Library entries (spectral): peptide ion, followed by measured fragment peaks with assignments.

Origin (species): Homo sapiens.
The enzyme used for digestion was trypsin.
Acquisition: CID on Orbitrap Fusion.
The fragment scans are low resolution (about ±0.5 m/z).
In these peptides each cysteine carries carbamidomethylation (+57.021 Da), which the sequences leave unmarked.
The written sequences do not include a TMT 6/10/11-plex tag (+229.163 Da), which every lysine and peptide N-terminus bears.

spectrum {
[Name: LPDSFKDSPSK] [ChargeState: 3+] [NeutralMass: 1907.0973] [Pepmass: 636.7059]
230.21 [12]
315.35 [7]
343.31 [18] = b1
364.46 [24]
376.34 [8] = y1
483.46 [8]
489.23 [7]
511.65 [9]
515.96 [28]
555.37 [25] = b3
556.44 [7] = b3 M+1
560.26 [11] = y3 or y6++
574.06 [8] = b6++
587.90 [25]
592.36 [8]
593.55 [12]
601.75 [12]
608.00 [6]
612.50 [100]
615.69 [20]
616.99 [18]
624.80 [10]
628.12 [9]
631.24 [12]
647.35 [19] = y4
648.35 [7] = y4 M+1
675.04 [8] = b8++
677.62 [61] = y8++
707.27 [6]
713.26 [8]
762.20 [14] = y5
783.82 [76] = y10++
811.38 [13]
840.37 [9]
860.27 [15]
875.94 [52]
877.70 [22]
901.25 [8]
919.25 [8]
920.44 [6]
}
Estimated confidence: confident